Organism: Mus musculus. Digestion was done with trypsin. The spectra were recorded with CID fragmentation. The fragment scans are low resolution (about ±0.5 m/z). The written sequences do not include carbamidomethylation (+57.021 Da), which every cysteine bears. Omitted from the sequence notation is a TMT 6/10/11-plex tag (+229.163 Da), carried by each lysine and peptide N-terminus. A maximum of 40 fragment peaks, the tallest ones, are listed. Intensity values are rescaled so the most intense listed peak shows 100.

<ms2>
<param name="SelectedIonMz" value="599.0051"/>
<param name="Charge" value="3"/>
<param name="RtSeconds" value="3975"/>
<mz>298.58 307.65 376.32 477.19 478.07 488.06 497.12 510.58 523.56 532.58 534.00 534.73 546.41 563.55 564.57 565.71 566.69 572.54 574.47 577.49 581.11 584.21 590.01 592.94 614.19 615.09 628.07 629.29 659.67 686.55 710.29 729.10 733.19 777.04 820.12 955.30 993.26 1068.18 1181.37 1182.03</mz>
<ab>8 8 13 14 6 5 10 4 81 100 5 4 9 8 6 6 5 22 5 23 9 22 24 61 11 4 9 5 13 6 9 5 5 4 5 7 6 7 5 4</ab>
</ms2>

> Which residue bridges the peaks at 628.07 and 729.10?
Gap: 101.03 | Match: threonine (T) | Residue mass: 101.05

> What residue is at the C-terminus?
Lysine, K.

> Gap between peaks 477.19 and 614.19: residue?
For a gap of 137.00, the match is histidine (H), with residue mass 137.06.

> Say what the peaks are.
376.32 y1, 477.19 y2, 614.19 y3, 307.65 y3 2+, 534.00 y7 2+, 584.21 y8 2+, 628.07 b4, 729.10 b5, 955.30 b7, 534.73 b8 2+, 1181.37 b9, 659.67 b10 2+, 710.29 b11 2+ or y4-NH3, 592.94 precursor-H2O 3+, 615.09 y3 13C

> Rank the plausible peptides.
#1 DAPDTPELLHTK, 0.99